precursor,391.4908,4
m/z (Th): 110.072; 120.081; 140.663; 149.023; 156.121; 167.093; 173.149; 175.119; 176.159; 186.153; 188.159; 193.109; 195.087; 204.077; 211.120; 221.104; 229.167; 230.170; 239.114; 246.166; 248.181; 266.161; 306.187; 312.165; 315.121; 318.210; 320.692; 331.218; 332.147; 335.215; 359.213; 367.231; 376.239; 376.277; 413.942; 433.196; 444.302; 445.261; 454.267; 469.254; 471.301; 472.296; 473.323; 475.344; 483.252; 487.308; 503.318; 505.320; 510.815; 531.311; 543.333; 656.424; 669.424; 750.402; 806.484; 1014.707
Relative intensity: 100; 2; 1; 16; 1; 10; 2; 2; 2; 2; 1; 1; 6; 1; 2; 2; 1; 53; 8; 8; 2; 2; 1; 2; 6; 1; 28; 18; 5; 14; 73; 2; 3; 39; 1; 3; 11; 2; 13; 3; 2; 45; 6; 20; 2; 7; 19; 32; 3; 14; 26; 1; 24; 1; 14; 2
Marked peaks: [(376.277, "y1"), (475.344, "y2"), (669.424, "y3"), (335.215, "y3 2+"), (806.484, "y4"), (454.267, "y5 2+"), (510.815, "y6 2+"), (359.213, "b1"), (472.296, "b2"), (543.333, "b3"), (656.424, "b4"), (445.261, "y5-H2O 2+"), (331.218, "a1"), (444.302, "a2"), (211.120, "internal TH-CO"), (221.104, "internal TH-H2O"), (239.114, "internal TH"), (332.147, "internal HH[+57.0215]"), (433.196, "internal THH[+57.0215]"), (110.072, "imm H"), (230.170, "cleaved tag")]
Top hit: [+229.1629]-EIAITHH[+57.0215]VK[+229.1629] 90%
Mods: a TMT 6/10/11-plex tag on the N-terminus, carbamidomethylation on H7 and a TMT 6/10/11-plex tag on K9
Monoisotopic mass: 1561.9346 Da
Mass error: -0.3 ppm
Matched intensity: 71%
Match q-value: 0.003
Source protein: Ribosomal protein S6 kinase alpha-3 (RPS6KA3, P51812)
Observed mass: 1561.934 Da
Residues whose order the peaks leave open: none

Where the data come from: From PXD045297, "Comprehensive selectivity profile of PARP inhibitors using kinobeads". Sample species: Homo sapiens. Sample conditions: material: lysate mix of HEK293, K-562, HepG2 cells and placenta; method: kinobeads pull-down, TMT labelled. Enzyme: trypsin.